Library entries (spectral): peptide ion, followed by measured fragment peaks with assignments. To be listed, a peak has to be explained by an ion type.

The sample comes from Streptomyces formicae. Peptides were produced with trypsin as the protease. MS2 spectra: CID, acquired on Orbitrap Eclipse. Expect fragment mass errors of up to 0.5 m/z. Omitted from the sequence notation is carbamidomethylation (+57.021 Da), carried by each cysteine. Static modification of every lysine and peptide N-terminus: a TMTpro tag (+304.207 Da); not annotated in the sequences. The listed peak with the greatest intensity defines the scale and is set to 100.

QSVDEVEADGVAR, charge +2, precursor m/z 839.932
402.3 | 63 y4
433.3 | 14 b1
520.3 | 5 b2
588.3 | 17 y6
619.4 | 8 b3
734.4 | 44 b4
816.4 | 10 y8
830.9 | 13 parent-H2O++
863.5 | 15 b5
927.4 | 5 y9-H2O
945.4 | 36 y9
962.5 | 12 b6
1060.5 | 18 y10
1091.6 | 22 b7
1159.6 | 6 y11
1162.6 | 7 b8
1246.6 | 30 y12
1247.6 | 6 y12 13C
1277.6 | 100 b9
1278.6 | 8 b9 13C
1334.7 | 5 b10
1433.7 | 5 b11
1504.7 | 5 b12
Reliability: very strong